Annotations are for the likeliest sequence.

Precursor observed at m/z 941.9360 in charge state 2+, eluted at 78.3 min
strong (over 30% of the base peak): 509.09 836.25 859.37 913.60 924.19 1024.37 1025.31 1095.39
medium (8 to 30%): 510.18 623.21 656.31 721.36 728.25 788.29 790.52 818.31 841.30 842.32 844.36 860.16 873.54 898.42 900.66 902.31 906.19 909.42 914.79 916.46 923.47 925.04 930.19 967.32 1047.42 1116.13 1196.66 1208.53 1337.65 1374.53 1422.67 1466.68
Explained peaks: 509.09 y4, 721.36 y6 +VL, 836.25 y7 +D, 967.32 y8 +M, 1024.37 y9 +G, 1095.39 y10 +A, 1208.53 y11 +L, 1337.65 y12 +E, 1466.68 y13 +E, 790.52 y14^2 +I, 788.29 b7, 859.37 b8 +A, 916.46 b9 +G, 1047.42 b10 +M, 1374.53 b13 +DVL, 818.31 y7-H2O, 841.30 b8-H2O, 898.42 b9-H2O, 510.18 y4 13C, 842.32 b8-H2O 13C, 1025.31 y9 13C
Candidate: MTAIEELAGMDVLC[Carbamidomethyl]SDK (prob. 0.99)
Formula: C77H131N19O29S3
Calculated mass: 1881.8522 Da
Matched intensity: 62%
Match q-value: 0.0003
Order taken from the database: M1-A3, V12-L13, C14-K17

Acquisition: Enzyme: trypsin. Fragmentation: CID. Fragments were measured at unit resolution, so match them within 0.5 m/z.